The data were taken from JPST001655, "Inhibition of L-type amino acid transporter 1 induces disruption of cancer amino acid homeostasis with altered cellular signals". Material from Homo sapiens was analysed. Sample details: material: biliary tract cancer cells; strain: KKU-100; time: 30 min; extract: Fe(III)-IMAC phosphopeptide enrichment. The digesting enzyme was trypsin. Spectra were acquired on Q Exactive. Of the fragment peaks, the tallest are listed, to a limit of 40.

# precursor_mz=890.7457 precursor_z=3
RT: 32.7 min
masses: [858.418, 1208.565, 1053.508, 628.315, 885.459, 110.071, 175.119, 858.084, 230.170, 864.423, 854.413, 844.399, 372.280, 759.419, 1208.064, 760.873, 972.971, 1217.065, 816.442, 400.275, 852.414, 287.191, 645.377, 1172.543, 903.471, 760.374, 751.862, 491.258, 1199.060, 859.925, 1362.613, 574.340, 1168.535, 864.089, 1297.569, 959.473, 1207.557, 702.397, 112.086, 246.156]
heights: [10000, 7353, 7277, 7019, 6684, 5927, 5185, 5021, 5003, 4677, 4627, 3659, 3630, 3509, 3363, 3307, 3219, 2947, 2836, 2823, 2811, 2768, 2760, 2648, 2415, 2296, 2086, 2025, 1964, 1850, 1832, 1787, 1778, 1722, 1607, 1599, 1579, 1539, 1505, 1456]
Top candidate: [TMT6plex]-GLSSAGGGS[Phospho]PHREDAQPEHSASAR
Confidence: secure
Molecular formula: C102[13C]4H170N36[15N]O42P
Mass error: +0.2 ppm
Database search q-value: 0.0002
From protein: Transcription factor IIIB 90 kDa subunit (BRF1, Q92994)
Residues: 545-568
Species: Homo sapiens
Residues the ladder does not order: P10-R12, A15-Q16, P17-E18, S20-S22
Ion assignments: 110.071 -> immonium H, 112.086 -> immonium R-NH3, 175.119 -> y1, 230.170 -> tag ion, 246.156 -> y2, 287.191 -> b1, 372.280 -> a2, 400.275 -> b2, 491.258 -> y5, 574.340 -> b4, 628.315 -> y6, 645.377 -> b5, 702.397 -> b6, 759.419 -> b7, 760.374 -> b14-H3PO4²⁺, 760.873 -> b14-H3PO4²⁺+i, 816.442 -> b8, 844.399 -> y15²⁺, 854.413 -> y8, 858.084 -> p-H3PO4³⁺, 858.418 -> p-H3PO4³⁺+i, 859.925 -> b16-H3PO4²⁺, 885.459 -> b9-H3PO4, 972.971 -> b18-H3PO4²⁺, 1053.508 -> y10, 1168.535 -> y11, 1297.569 -> y12